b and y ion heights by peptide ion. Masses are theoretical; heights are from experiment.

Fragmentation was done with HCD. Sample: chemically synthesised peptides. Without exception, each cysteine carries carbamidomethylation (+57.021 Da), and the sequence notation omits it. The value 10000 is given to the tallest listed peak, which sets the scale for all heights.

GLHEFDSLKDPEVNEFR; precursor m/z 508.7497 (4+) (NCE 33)
m_z: 171.113 relInt: 891 label: b2
m_z: 175.119 relInt: 3171 label: y1
m_z: 226.119 relInt: 759 label: y3++
m_z: 283.140 relInt: 676 label: y4++
m_z: 308.172 relInt: 2472 label: b3
m_z: 322.187 relInt: 6650 label: y2
m_z: 332.674 relInt: 365 label: y5++
m_z: 350.158 relInt: 361 label: b6++
m_z: 437.214 relInt: 2815 label: b4
m_z: 451.230 relInt: 5068 label: y3
m_z: 565.273 relInt: 10000 label: y4
m_z: 571.777 relInt: 5420 label: b10++
m_z: 584.283 relInt: 1054 label: b5
m_z: 620.304 relInt: 2671 label: b11++
m_z: 664.341 relInt: 2050 label: y5
m_z: 684.825 relInt: 6553 label: b12++
m_z: 699.310 relInt: 1298 label: b6
m_z: 734.359 relInt: 548 label: b13++
m_z: 786.342 relInt: 1014 label: b7
m_z: 791.381 relInt: 241 label: b14++
m_z: 890.437 relInt: 532 label: y7
m_z: 899.426 relInt: 2056 label: b8
m_z: 1027.521 relInt: 448 label: b9
m_z: 1142.548 relInt: 1024 label: b10

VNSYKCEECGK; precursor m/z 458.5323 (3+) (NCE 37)
m_z: 147.113 relInt: 1941 label: y1
m_z: 204.134 relInt: 2673 label: y2
m_z: 214.119 relInt: 1608 label: b2
m_z: 364.165 relInt: 4673 label: y3
m_z: 455.691 relInt: 2034 label: y7++
m_z: 493.208 relInt: 1946 label: y4
m_z: 537.223 relInt: 907 label: y8++
m_z: 580.739 relInt: 1202 label: y9++
m_z: 622.250 relInt: 2279 label: y5
m_z: 637.761 relInt: 742 label: y10++
m_z: 782.281 relInt: 10000 label: y6
m_z: 910.376 relInt: 3464 label: y7

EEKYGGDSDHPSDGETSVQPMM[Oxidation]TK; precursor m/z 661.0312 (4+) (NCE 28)
m_z: 147.113 relInt: 344 label: y1
m_z: 248.160 relInt: 189 label: y2
m_z: 312.148 relInt: 1558 label: y5++
m_z: 376.177 relInt: 188 label: y6++
m_z: 395.196 relInt: 278 label: y3
m_z: 425.712 relInt: 263 label: y7++
m_z: 535.210 relInt: 246 label: b15+++
m_z: 550.251 relInt: 192 label: b4
m_z: 623.289 relInt: 10000 label: y5
m_z: 709.279 relInt: 332 label: b13++
m_z: 737.789 relInt: 381 label: b14++
m_z: 751.348 relInt: 2286 label: y6
m_z: 802.311 relInt: 2120 label: b15++
m_z: 850.416 relInt: 1062 label: y7
m_z: 852.835 relInt: 1006 label: b16++
m_z: 896.351 relInt: 2612 label: b17++
m_z: 945.885 relInt: 933 label: b18++
m_z: 1009.914 relInt: 324 label: b19++
m_z: 1118.438 relInt: 303 label: b10

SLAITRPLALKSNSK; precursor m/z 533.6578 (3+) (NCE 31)
m_z: 147.113 relInt: 85 label: y1
m_z: 201.123 relInt: 2048 label: b2
m_z: 234.145 relInt: 114 label: y2
m_z: 272.160 relInt: 690 label: b3
m_z: 282.161 relInt: 13 label: y5++
m_z: 321.700 relInt: 28 label: b6++
m_z: 338.703 relInt: 51 label: y6++
m_z: 348.188 relInt: 105 label: y3
m_z: 374.222 relInt: 35 label: y7++
m_z: 385.245 relInt: 37 label: b4
m_z: 435.220 relInt: 335 label: y4
m_z: 479.290 relInt: 40 label: y9++
m_z: 557.341 relInt: 152 label: y10++
m_z: 563.315 relInt: 190 label: y5
m_z: 607.864 relInt: 1575 label: y11++
m_z: 642.393 relInt: 35 label: b6
m_z: 664.406 relInt: 2457 label: y12++
m_z: 676.399 relInt: 101 label: y6
m_z: 683.414 relInt: 27 label: b13++
m_z: 699.925 relInt: 10000 label: y13++
m_z: 747.436 relInt: 79 label: y7
m_z: 756.467 relInt: 136 label: y14++
m_z: 852.530 relInt: 17 label: b8
m_z: 860.520 relInt: 13 label: y8
m_z: 923.567 relInt: 49 label: b9
m_z: 957.573 relInt: 133 label: y9
m_z: 1036.651 relInt: 20 label: b10
m_z: 1214.722 relInt: 10 label: y11

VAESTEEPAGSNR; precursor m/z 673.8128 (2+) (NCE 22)
m_z: 171.113 relInt: 2445 label: b2
m_z: 175.119 relInt: 209 label: y1
m_z: 289.162 relInt: 465 label: y2
m_z: 300.155 relInt: 2231 label: b3
m_z: 301.156 relInt: 279 label: y6++
m_z: 365.678 relInt: 33 label: y7++
m_z: 376.194 relInt: 381 label: y3
m_z: 387.187 relInt: 1047 label: b4
m_z: 430.199 relInt: 22 label: y8++
m_z: 433.215 relInt: 1030 label: y4
m_z: 480.723 relInt: 136 label: y9++
m_z: 488.235 relInt: 869 label: b5
m_z: 504.252 relInt: 300 label: y5
m_z: 524.239 relInt: 353 label: y10++
m_z: 588.760 relInt: 3408 label: y11++
m_z: 601.305 relInt: 10000 label: y6
m_z: 617.278 relInt: 1622 label: b6
m_z: 624.279 relInt: 1165 label: y12++
m_z: 730.348 relInt: 3665 label: y7
m_z: 746.320 relInt: 2964 label: b7
m_z: 843.373 relInt: 100 label: b8
m_z: 859.390 relInt: 2480 label: y8
m_z: 914.410 relInt: 324 label: b9
m_z: 960.438 relInt: 1411 label: y9
m_z: 971.432 relInt: 144 label: b10
m_z: 1047.470 relInt: 2009 label: y10
m_z: 1058.464 relInt: 92 label: b11
m_z: 1172.507 relInt: 56 label: b12
m_z: 1176.513 relInt: 811 label: y11
m_z: 1247.550 relInt: 154 label: y12

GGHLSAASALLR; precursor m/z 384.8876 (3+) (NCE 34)
m_z: 175.119 relInt: 9932 label: y1
m_z: 201.147 relInt: 428 label: y3++
m_z: 252.109 relInt: 4053 label: b3
m_z: 288.203 relInt: 7549 label: y2
m_z: 365.193 relInt: 1508 label: b4
m_z: 401.287 relInt: 10000 label: y3
m_z: 452.225 relInt: 1608 label: b5
m_z: 472.324 relInt: 6294 label: y4
m_z: 523.262 relInt: 2817 label: b6
m_z: 559.356 relInt: 7485 label: y5
m_z: 594.299 relInt: 1638 label: b7
m_z: 630.393 relInt: 766 label: y6
m_z: 681.331 relInt: 519 label: b8

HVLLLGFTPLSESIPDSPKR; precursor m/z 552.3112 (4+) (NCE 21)
m_z: 237.135 relInt: 131 label: b2
m_z: 288.697 relInt: 107 label: b5++
m_z: 317.208 relInt: 255 label: b6++
m_z: 350.193 relInt: 448 label: y6++
m_z: 390.742 relInt: 681 label: b7++
m_z: 406.735 relInt: 55 label: y7++
m_z: 441.266 relInt: 2786 label: b8++
m_z: 442.574 relInt: 6782 label: y12+++
m_z: 450.251 relInt: 181 label: y8++
m_z: 463.303 relInt: 466 label: b4
m_z: 476.256 relInt: 1902 label: y13+++
m_z: 487.299 relInt: 145 label: y4
m_z: 489.792 relInt: 57 label: b9++
m_z: 514.772 relInt: 319 label: y9++
m_z: 558.288 relInt: 1415 label: y10++
m_z: 576.387 relInt: 507 label: b5
m_z: 602.326 relInt: 83 label: y5
m_z: 614.830 relInt: 641 label: y11++
m_z: 633.408 relInt: 1925 label: b6
m_z: 663.357 relInt: 10000 label: y12++
m_z: 699.378 relInt: 773 label: y6
m_z: 713.880 relInt: 981 label: y13++
m_z: 780.477 relInt: 2040 label: b7
m_z: 787.415 relInt: 85 label: y14++
m_z: 815.925 relInt: 226 label: y15++
m_z: 881.524 relInt: 1375 label: b8
m_z: 1115.569 relInt: 70 label: y10

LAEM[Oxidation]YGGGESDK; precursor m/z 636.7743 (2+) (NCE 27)
m_z: 147.113 relInt: 659 label: y1
m_z: 185.128 relInt: 4827 label: b2
m_z: 262.140 relInt: 768 label: y2
m_z: 314.171 relInt: 2617 label: b3
m_z: 349.172 relInt: 1780 label: y3
m_z: 406.675 relInt: 565 label: y8++
m_z: 461.206 relInt: 2476 label: b4
m_z: 478.214 relInt: 439 label: y4
m_z: 480.192 relInt: 1687 label: y9++
m_z: 535.236 relInt: 1167 label: y5
m_z: 544.714 relInt: 4624 label: y10++
m_z: 580.232 relInt: 2766 label: y11++
m_z: 592.257 relInt: 2734 label: y6
m_z: 624.270 relInt: 1187 label: b5
m_z: 649.279 relInt: 10000 label: y7
m_z: 681.291 relInt: 298 label: b6
m_z: 738.313 relInt: 121 label: b7
m_z: 795.334 relInt: 147 label: b8
m_z: 812.342 relInt: 8877 label: y8
m_z: 924.377 relInt: 345 label: b9
m_z: 959.378 relInt: 4421 label: y9
m_z: 1011.409 relInt: 100 label: b10
m_z: 1088.420 relInt: 4260 label: y10
m_z: 1126.436 relInt: 281 label: b11
m_z: 1159.457 relInt: 2527 label: y11

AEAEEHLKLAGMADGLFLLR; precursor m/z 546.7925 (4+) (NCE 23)
m_z: 175.119 relInt: 349 label: y1
m_z: 201.087 relInt: 1124 label: b2
m_z: 201.147 relInt: 246 label: y3++
m_z: 272.124 relInt: 68 label: b3
m_z: 274.681 relInt: 2834 label: y4++
m_z: 288.203 relInt: 2004 label: y2
m_z: 331.223 relInt: 358 label: y5++
m_z: 359.734 relInt: 67 label: y6++
m_z: 401.287 relInt: 4282 label: y3
m_z: 427.548 relInt: 44 label: b12+++
m_z: 451.227 relInt: 51 label: b13+++
m_z: 489.570 relInt: 567 label: b14+++
m_z: 508.577 relInt: 1283 label: b15+++
m_z: 511.269 relInt: 179 label: b9++
m_z: 546.788 relInt: 1644 label: b10++
m_z: 548.355 relInt: 10000 label: y4
m_z: 575.299 relInt: 159 label: b11++
m_z: 632.989 relInt: 61 label: b18+++
m_z: 640.819 relInt: 834 label: b12++
m_z: 661.440 relInt: 417 label: y5
m_z: 662.028 relInt: 872 label: y18+++
m_z: 670.684 relInt: 72 label: b19+++
m_z: 676.337 relInt: 688 label: b13++
m_z: 705.042 relInt: 54 label: y19+++
m_z: 718.461 relInt: 630 label: y6
m_z: 733.851 relInt: 1235 label: b14++
m_z: 762.362 relInt: 8003 label: b15++
m_z: 780.352 relInt: 300 label: b7
m_z: 818.904 relInt: 3064 label: b16++
m_z: 833.488 relInt: 422 label: y7
m_z: 892.438 relInt: 788 label: b17++
m_z: 1021.531 relInt: 59 label: b9

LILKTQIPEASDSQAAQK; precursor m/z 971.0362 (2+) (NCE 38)
m_z: 147.113 relInt: 1855 label: y1
m_z: 227.175 relInt: 10000 label: b2
m_z: 340.259 relInt: 1713 label: b3
m_z: 346.208 relInt: 1791 label: y3
m_z: 417.246 relInt: 2817 label: y4
m_z: 569.402 relInt: 1456 label: b5
m_z: 632.336 relInt: 2913 label: y6
m_z: 697.461 relInt: 933 label: b6
m_z: 810.545 relInt: 1177 label: b7
m_z: 834.395 relInt: 1102 label: y8
m_z: 905.432 relInt: 1586 label: y9
m_z: 1131.528 relInt: 7070 label: y11

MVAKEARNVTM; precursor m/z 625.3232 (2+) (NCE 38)
m_z: 150.058 relInt: 1564 label: y1
m_z: 231.116 relInt: 5498 label: b2
m_z: 251.106 relInt: 1866 label: y2
m_z: 302.153 relInt: 823 label: b3
m_z: 393.718 relInt: 266 label: b7++
m_z: 430.248 relInt: 67 label: b4
m_z: 450.740 relInt: 880 label: b8++
m_z: 474.750 relInt: 991 label: y8++
m_z: 500.274 relInt: 358 label: b9++
m_z: 510.269 relInt: 861 label: y9++
m_z: 550.798 relInt: 341 label: b10++
m_z: 559.291 relInt: 402 label: b5
m_z: 559.803 relInt: 518 label: y10++
m_z: 620.318 relInt: 687 label: y5
m_z: 630.328 relInt: 150 label: b6
m_z: 691.356 relInt: 4946 label: y6
m_z: 820.398 relInt: 7939 label: y7
m_z: 900.472 relInt: 600 label: b8
m_z: 948.493 relInt: 4001 label: y8
m_z: 999.540 relInt: 291 label: b9
m_z: 1019.530 relInt: 10000 label: y9
m_z: 1100.588 relInt: 139 label: b10
m_z: 1118.599 relInt: 1360 label: y10